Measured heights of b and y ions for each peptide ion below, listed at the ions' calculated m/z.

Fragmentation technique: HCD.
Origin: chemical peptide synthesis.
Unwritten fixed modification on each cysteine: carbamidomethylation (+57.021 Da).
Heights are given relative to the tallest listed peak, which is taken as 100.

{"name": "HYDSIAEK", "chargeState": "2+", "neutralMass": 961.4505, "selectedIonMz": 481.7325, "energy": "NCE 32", "ms2": [[147.113, 95.0, "y1"], [276.155, 43.0, "y2"], [301.130, 72.0, "b2"], [347.193, 56.0, "y3"], [416.156, 21.0, "b3"], [460.277, 13.0, "y4"], [503.188, 30.0, "b4"], [547.309, 23.0, "y5"], [616.273, 48.0, "b5"], [662.336, 55.0, "y6"], [687.310, 83.0, "b6"], [816.352, 39.0, "b7"], [825.399, 100.0, "y7"]]}

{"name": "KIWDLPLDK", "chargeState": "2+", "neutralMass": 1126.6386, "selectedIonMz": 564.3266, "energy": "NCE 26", "ms2": [[147.113, 12.0, "y1"], [242.186, 15.0, "b2"], [262.140, 12.0, "y2"], [375.224, 2.0, "y3"], [428.266, 5.0, "b3"], [443.737, 1.0, "y7^2"], [472.277, 29.0, "y4"], [500.279, 2.0, "y8^2"], [543.293, 18.0, "b4"], [585.361, 29.0, "y5"], [656.377, 13.0, "b5"], [700.388, 19.0, "y6"], [753.429, 1.0, "b6"], [866.513, 9.0, "b7"], [886.467, 100.0, "y7"], [981.540, 12.0, "b8"], [999.551, 46.0, "y8"]]}

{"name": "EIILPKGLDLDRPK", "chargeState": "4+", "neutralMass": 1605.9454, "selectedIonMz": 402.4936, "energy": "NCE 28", "ms2": [[147.113, 1.0, "y1"], [200.637, 3.0, "y3^2"], [244.166, 2.0, "y2"], [314.692, 11.0, "y5^2"], [347.873, 2.0, "y9^3"], [372.206, 2.0, "y6^2"], [380.224, 53.0, "y10^3"], [400.267, 5.0, "y3"], [417.919, 31.0, "y11^3"], [455.614, 3.0, "y12^3"], [457.259, 12.0, "y8^2"], [515.294, 11.0, "y4"], [521.306, 22.0, "y9^2"], [569.833, 100.0, "y10^2"], [626.375, 8.0, "y11^2"], [628.378, 7.0, "y5"], [743.405, 6.0, "y6"], [856.489, 1.0, "y7"], [913.510, 12.0, "y8"]]}

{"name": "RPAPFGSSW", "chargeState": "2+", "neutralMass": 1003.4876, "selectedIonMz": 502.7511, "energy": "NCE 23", "ms2": [[205.097, 65.0, "y1"], [254.161, 15.0, "b2"], [292.129, 46.0, "y2"], [313.674, 2.0, "b6^2"], [325.198, 14.0, "b3"], [357.190, 2.0, "b7^2"], [379.161, 4.0, "y3"], [400.706, 3.0, "b8^2"], [422.251, 2.0, "b4"], [436.183, 4.0, "y4"], [569.319, 13.0, "b5"], [626.341, 17.0, "b6"], [680.304, 10.0, "y6"], [713.373, 52.0, "b7"], [751.341, 10.0, "y7"], [800.405, 100.0, "b8"]]}

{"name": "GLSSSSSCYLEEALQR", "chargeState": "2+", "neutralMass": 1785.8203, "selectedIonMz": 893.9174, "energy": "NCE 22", "ms2": [[175.119, 40.0, "y1"], [303.178, 80.0, "y2"], [416.262, 60.0, "y3"], [487.299, 80.0, "y4"], [616.341, 80.0, "y5"], [745.384, 100.0, "y6"], [765.349, 40.0, "y13^2"], [808.865, 100.0, "y14^2"], [858.468, 60.0, "y7"], [929.367, 40.0, "b9"], [1021.531, 60.0, "y8"], [1042.451, 40.0, "b10"], [1171.494, 20.0, "b11"], [1181.562, 60.0, "y9"], [1268.594, 60.0, "y10"], [1300.536, 40.0, "b12"], [1355.626, 40.0, "y11"], [1371.573, 20.0, "b13"], [1442.658, 20.0, "y12"]]}

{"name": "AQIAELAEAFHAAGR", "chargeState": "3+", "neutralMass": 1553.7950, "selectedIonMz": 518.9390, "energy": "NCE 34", "ms2": [[175.119, 4.0, "y1"], [200.103, 100.0, "b2"], [232.140, 6.0, "y2"], [256.140, 8.0, "y5^2"], [303.178, 10.0, "y3"], [313.187, 11.0, "b3"], [329.675, 5.0, "y6^2"], [365.193, 8.0, "y7^2"], [374.215, 21.0, "y4"], [384.224, 1.0, "b4"], [429.714, 8.0, "y8^2"], [465.233, 18.0, "y9^2"], [511.274, 20.0, "y5"], [513.267, 1.0, "b5"], [521.775, 16.0, "y10^2"], [586.296, 7.0, "y11^2"], [621.815, 11.0, "y12^2"], [658.342, 14.0, "y6"], [678.357, 4.0, "y13^2"], [729.379, 17.0, "y7"], [858.422, 17.0, "y8"], [929.459, 21.0, "y9"], [1042.543, 7.0, "y10"], [1171.585, 3.0, "y11"], [1242.623, 2.0, "y12"]]}

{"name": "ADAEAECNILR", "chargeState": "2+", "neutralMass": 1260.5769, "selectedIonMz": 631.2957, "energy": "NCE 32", "ms2": [[175.119, 24.0, "y1"], [187.071, 32.0, "b2"], [258.108, 29.0, "b3"], [288.203, 19.0, "y2"], [387.151, 13.0, "b4"], [401.287, 4.0, "y3"], [458.188, 2.0, "b5"], [515.330, 11.0, "y4"], [675.361, 45.0, "y5"], [804.403, 57.0, "y6"], [875.440, 100.0, "y7"], [1004.483, 28.0, "y8"], [1075.520, 14.0, "y9"], [1190.547, 3.0, "y10"]]}

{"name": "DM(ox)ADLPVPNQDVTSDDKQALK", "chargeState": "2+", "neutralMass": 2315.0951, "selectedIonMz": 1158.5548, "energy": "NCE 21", "ms2": [[758.339, 50.0, "b7"], [877.950, 50.0, "y16^2"], [934.492, 100.0, "y17^2"], [1558.771, 100.0, "y14"]]}

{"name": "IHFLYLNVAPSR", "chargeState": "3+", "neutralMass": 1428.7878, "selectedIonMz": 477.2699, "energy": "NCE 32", "ms2": [[175.119, 24.0, "y1"], [180.106, 14.0, "y3^2"], [215.624, 2.0, "y4^2"], [251.150, 18.0, "b2"], [262.151, 7.0, "y2"], [359.204, 100.0, "y3"], [394.229, 3.0, "b6^2"], [398.219, 23.0, "b3"], [430.241, 70.0, "y4"], [511.303, 23.0, "b4"], [529.309, 24.0, "y5"], [643.352, 23.0, "y6"], [674.366, 52.0, "b5"], [787.450, 21.0, "b6"], [901.493, 28.0, "b7"], [1000.561, 3.0, "b8"]]}

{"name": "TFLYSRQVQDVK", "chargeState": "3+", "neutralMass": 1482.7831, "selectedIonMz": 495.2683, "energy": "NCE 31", "ms2": [[147.113, 27.0, "y1"], [246.181, 51.0, "y2"], [249.123, 29.0, "b2"], [361.208, 5.0, "y3"], [362.207, 3.0, "b3"], [480.267, 8.0, "y8^2"], [489.267, 4.0, "y4"], [561.799, 39.0, "y9^2"], [562.298, 22.0, "b9^2"], [588.335, 2.0, "y5"], [618.341, 100.0, "y10^2"], [691.875, 16.0, "y11^2"], [959.527, 4.0, "y8"], [1122.590, 2.0, "y9"]]}

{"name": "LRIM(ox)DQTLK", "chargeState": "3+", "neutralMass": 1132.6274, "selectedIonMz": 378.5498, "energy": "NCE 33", "ms2": [[147.113, 100.0, "y1"], [260.197, 39.0, "y2"], [265.660, 5.2, "b4^2"], [270.192, 97.4, "b2"], [323.173, 3.9, "b5^2"], [361.245, 37.7, "y3"], [383.277, 70.1, "b3"], [489.303, 10.4, "y4"], [510.779, 11.7, "y8^2"], [530.312, 20.8, "b4"], [604.330, 19.5, "y5"], [645.339, 16.9, "b5"], [751.365, 6.5, "y6"], [773.397, 3.9, "b6"], [874.445, 3.9, "b7"]]}

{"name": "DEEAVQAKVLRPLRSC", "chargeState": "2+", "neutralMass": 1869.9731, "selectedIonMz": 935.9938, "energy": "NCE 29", "ms2": [[179.048, 3.0, "y1"], [245.077, 4.5, "b2"], [374.119, 6.1, "b3"], [422.182, 1.5, "y3"], [445.157, 12.1, "b4"], [544.225, 4.5, "b5"], [564.837, 3.0, "y9^2"], [600.356, 3.0, "y10^2"], [632.318, 13.6, "y5"], [664.385, 3.0, "y11^2"], [713.919, 4.5, "y12^2"], [743.321, 3.0, "b7"], [749.438, 27.3, "y13^2"], [803.457, 12.1, "b14^2"], [813.959, 22.7, "y14^2"], [846.973, 7.6, "b15^2"], [878.480, 100.0, "y15^2"], [970.484, 4.5, "b9"], [1000.572, 1.5, "y8"], [1239.669, 6.1, "b11"], [1327.763, 1.5, "y11"]]}

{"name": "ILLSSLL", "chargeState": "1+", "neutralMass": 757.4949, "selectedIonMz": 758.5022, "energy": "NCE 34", "ms2": [[227.175, 100.0, "b2"], [245.186, 19.0, "y2"], [340.259, 34.0, "b3"], [419.250, 4.0, "y4"], [427.292, 13.0, "b4"], [514.324, 22.0, "b5"], [532.334, 4.0, "y5"], [627.408, 4.0, "b6"]]}